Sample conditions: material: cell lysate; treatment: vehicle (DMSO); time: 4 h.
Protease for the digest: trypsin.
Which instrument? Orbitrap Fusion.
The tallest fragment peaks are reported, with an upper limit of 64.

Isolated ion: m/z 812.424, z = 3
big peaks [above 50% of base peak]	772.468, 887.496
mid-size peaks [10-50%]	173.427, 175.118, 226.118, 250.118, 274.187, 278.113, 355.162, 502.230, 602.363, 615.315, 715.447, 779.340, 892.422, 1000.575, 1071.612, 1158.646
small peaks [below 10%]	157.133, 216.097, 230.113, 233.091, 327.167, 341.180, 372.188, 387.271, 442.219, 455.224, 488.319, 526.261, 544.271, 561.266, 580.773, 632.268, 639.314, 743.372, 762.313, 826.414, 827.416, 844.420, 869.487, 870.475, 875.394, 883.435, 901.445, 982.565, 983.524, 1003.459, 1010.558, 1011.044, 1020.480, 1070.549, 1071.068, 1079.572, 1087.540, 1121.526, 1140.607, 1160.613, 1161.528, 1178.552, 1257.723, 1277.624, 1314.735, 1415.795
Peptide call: NYPQEFIQTGVSAIDGLNTLVR, probability 99%
Modified residues: none | Calculated monoisotopic mass: 2434.2492 Da | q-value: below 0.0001 | Protein: V-type ATP synthase beta chain (atpB, C0DAB5) | Residues: 122-143
Fragment ions: y1 at 175.118, NT internal at 216.097, PQ internal at 226.118, QT internal at 230.113, a2 at 250.118, y2 at 274.187, b2 at 278.113, PQE internal at 355.162, y3 at 387.271, y4 at 488.319, PQEF internal at 502.230, y5 at 602.363, PQEFI internal at 615.315, b5 at 632.268, y6 at 715.447, PQEFIQ internal at 743.372, b6-NH3 at 762.313, y7 at 772.468, b6 at 779.340, y8-H2O at 869.487, y8-NH3 at 870.475, b7-NH3 at 875.394, y8 at 887.496, b7 at 892.422, y9-H2O at 982.565, y9 at 1000.575, b8-NH3 at 1003.459, b8 at 1020.480, y20-NH3++ at 1071.068, y10 at 1071.612, y20++ at 1079.572, b9 at 1121.526, y11 at 1158.646, b10-NH3 at 1161.528, b10 at 1178.552, y12 at 1257.723, b11 at 1277.624, y13 at 1314.735, y14 at 1415.795